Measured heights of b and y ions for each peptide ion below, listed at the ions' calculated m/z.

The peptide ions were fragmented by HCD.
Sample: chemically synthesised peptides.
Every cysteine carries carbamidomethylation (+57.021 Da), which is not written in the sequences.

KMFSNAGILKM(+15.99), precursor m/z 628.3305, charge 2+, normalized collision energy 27
{166.053, 63} "y1"
{260.143, 12} "b2"
{294.148, 75} "y2"
{407.232, 38} "y3"
{577.338, 25} "y5"
{648.375, 12} "y6"
{849.450, 88} "y8"
{962.513, 100} "b9"
{996.518, 63} "y9"
{1090.608, 38} "b10"
{1127.559, 38} "y10"

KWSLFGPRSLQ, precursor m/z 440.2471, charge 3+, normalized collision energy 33
{147.076, 77} "y1"
{260.160, 4} "y2"
{300.677, 12} "y5++"
{315.182, 17} "b2"
{329.188, 3} "y6++"
{402.214, 16} "b3"
{402.722, 2} "y7++"
{486.774, 12} "b8++"
{503.294, 8} "y4"
{515.298, 100} "b4"
{530.290, 32} "b9++"
{586.832, 16} "b10++"
{600.346, 52} "y5"
{657.368, 67} "y6"
{662.366, 4} "b5"
{719.388, 2} "b6"
{804.436, 8} "y7"

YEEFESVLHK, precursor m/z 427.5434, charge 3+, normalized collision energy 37
{147.113, 23} "y1"
{199.132, 1} "y3++"
{284.172, 100} "y2"
{292.182, 2} "y5++"
{293.113, 69} "b2"
{397.256, 42} "y3"
{422.156, 30} "b3"
{430.237, 1} "y7++"
{496.324, 12} "y4"
{569.224, 4} "b4"
{583.356, 31} "y5"
{712.399, 15} "y6"
{859.467, 5} "y7"

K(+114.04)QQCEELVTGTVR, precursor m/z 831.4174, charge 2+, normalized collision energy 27
{175.119, 13} "y1"
{274.187, 7} "y2"
{371.204, 38} "b2"
{375.235, 6} "y3"
{432.257, 24} "y4"
{499.262, 22} "b3"
{533.304, 51} "y5"
{632.373, 31} "y6"
{745.457, 22} "y7"
{788.336, 9} "b5"
{874.499, 24} "y8"
{917.378, 7} "b6"
{1003.542, 31} "y9"
{1030.462, 12} "b7"
{1129.531, 27} "b8"
{1163.573, 53} "y10"
{1230.578, 9} "b9"
{1291.631, 100} "y11"
{1419.690, 8} "y12"

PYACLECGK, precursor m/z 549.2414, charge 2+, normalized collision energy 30
{147.113, 17} "y1"
{204.134, 8} "y2"
{261.123, 32} "b2"
{332.160, 14} "b3"
{364.165, 28} "y3"
{492.191, 5} "b4"
{493.208, 15} "y4"
{500.715, 3} "y8++"
{605.275, 3} "b5"
{606.292, 15} "y5"
{734.318, 5} "b6"
{766.322, 35} "y6"
{837.359, 100} "y7"
{1000.423, 58} "y8"